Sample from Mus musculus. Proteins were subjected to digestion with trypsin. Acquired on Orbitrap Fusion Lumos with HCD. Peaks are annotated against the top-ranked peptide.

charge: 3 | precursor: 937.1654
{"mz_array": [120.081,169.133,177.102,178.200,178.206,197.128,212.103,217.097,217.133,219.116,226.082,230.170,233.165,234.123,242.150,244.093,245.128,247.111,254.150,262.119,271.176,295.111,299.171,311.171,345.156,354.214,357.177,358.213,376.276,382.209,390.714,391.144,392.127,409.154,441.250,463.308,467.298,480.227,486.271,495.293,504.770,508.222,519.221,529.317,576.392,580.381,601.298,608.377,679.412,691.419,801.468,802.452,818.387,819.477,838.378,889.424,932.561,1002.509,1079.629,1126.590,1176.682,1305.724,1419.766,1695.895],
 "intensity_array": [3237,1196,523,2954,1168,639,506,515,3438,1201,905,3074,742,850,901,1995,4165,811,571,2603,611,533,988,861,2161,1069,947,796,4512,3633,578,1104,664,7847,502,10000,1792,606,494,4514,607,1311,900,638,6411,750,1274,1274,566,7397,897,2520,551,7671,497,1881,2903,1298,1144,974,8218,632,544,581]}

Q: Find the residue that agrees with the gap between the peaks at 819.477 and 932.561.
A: With a residue mass of 113.084, leucine or isoleucine (L/I) matches the gap of 113.084.

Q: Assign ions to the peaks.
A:
| m/z | ion |
|---|---|
| 376.276 | y1 +K[+229.1629] |
| 463.308 | y2 +S |
| 576.392 | y3 +I |
| 691.419 | y4 +D |
| 819.477 | y5 +Q |
| 932.561 | y6 +I |
| 1079.629 | y7 +F |
| 1176.682 | y8 +P |
| 1305.724 | y9 +E |
| 1419.766 | y10 +N |
| 262.119 | b2 +NF |
| 409.154 | b3 +M[+15.9949] |
| 508.222 | b4 +V |
| 818.387 | b8 |
| 889.424 | b9 +A |
| 1002.509 | b10 +I |
| 801.468 | y5-H2O |
| 802.452 | y5-NH3 |
| 345.156 | b3-CH4SO |
| 391.144 | b3-H2O |
| 392.127 | b3-NH3 |
| 234.123 | a2 |
| 480.227 | a4 |
| 169.133 | int. VP-CO |
| 197.128 | int. VP |
| 217.133 | int. PF-CO |
| 219.116 | int. M[+15.9949]V-CO |
| 226.082 | int. NE-H2O |
| 242.150 | int. IQ |
| 244.093 | int. NE |
| 245.128 | int. PF |
| 247.111 | int. M[+15.9949]V |
| 254.150 | int. PVG |
| 295.111 | int. FM[+15.9949] |
| 299.171 | int. GGAI |
| 311.171 | int. PVGG |
| 357.177 | int. IQD |
| 358.213 | int. PFI |
| 382.209 | int. PVGGA |
| 486.271 | int. PFIQ |
| 495.293 | int. PVGGAI |
| 601.298 | int. PFIQD |
| 120.081 | immonium F |
| 230.170 | tag ion |

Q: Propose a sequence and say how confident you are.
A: NFM[+15.9949]VPVGGAIIAGFNEPFIQDISK[+229.1629]
Estimated confidence: 99%

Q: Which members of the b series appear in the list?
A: b2, b3, b4, b8, b9 and b10.

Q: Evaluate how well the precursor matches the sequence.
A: Against the calculated m/z of 937.1647, the error is +0.7 ppm.